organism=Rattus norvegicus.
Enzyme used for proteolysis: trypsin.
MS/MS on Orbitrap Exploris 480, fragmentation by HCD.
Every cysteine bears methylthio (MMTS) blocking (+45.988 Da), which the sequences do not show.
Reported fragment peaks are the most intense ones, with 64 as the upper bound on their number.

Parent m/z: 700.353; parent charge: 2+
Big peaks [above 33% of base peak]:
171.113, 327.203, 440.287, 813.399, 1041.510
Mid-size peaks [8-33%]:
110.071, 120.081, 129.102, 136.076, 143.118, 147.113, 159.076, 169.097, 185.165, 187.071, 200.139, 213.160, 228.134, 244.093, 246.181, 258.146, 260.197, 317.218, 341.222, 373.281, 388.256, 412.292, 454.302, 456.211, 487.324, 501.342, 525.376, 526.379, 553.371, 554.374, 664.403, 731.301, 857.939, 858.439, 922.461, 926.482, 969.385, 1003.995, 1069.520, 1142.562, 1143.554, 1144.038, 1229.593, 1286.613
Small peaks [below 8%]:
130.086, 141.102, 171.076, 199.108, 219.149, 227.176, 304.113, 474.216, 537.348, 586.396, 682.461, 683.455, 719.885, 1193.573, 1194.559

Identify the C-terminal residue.
K (lysine).

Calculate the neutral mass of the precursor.
The calculation (m/z − 1.00728) × 2 returns 1398.691 Da.

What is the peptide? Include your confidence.
LGSTDLCYIAAVK
Assignment confidence: 0.99

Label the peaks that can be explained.
  147.113 y1
  246.181 y2
  317.218 y3
  388.256 y4
  501.342 y5
  664.403 y6
  813.399 y7
  926.482 y8
  1041.510 y9
  1142.562 y10
  1229.593 y11
  1286.613 y12
  171.113 b2
  258.146 b3
  474.216 b5
  129.102 y1-H2O
  130.086 y1-NH3
  456.211 b5-H2O
  143.118 a2
  304.113 internal-STD
  136.076 imm Y

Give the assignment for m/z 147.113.
The peak at m/z 147.113 belongs to y1, i.e. the last residue (K), charge 1+.